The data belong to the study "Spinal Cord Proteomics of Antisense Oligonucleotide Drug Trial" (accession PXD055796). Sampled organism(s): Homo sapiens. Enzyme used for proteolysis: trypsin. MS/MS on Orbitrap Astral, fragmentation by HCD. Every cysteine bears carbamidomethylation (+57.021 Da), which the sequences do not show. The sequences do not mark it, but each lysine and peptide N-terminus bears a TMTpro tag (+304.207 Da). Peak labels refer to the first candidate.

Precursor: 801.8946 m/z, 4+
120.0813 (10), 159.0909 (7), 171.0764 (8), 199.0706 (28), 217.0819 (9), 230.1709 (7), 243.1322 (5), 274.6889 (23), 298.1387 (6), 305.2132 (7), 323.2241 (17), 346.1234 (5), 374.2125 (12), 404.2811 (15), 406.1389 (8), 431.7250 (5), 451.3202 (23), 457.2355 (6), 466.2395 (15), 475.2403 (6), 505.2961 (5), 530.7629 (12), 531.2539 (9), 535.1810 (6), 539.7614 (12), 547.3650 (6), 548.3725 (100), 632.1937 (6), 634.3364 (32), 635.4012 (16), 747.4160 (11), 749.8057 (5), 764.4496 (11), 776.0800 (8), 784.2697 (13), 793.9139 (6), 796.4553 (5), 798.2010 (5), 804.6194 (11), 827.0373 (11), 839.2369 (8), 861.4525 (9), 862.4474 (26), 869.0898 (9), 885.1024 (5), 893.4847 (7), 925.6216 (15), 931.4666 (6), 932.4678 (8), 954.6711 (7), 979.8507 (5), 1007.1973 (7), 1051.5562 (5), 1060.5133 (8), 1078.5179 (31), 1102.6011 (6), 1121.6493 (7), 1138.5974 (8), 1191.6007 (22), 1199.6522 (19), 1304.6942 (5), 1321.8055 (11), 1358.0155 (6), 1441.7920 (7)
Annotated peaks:
548.3725  y2
634.3364  b3
1078.5179  b7
199.0706  internal SE-18
862.4474  b5
451.3202  y1
274.6889  y2(2+)
1191.6007  b8
635.4012  y3
374.2125  y4-17(2+)
747.4160  b4
764.4496  y4
217.0819  internal SE
1138.5974  y8
1060.5133  b7-18
305.2132  intact tag
893.4847  y5
931.4666  b6-18
1304.6942  b9
243.1322  internal EL
1051.5562  y7
505.2961  b2
346.1234  internal SEE
Best hit: EAELDSELIIESCDASSASEESPK
Confidence: 99%
Runners-up: -
Modifications: only the fixed ones
Precursor error: -1.0 ppm
Matched intensity: 53%
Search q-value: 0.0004
Protein: Reticulon-1 (RTN1, Q16799)
Location: 459-482
Organism: Homo sapiens
Residues whose order the peaks leave open: E1-A2, S6-E7, I10-S16, A18-S19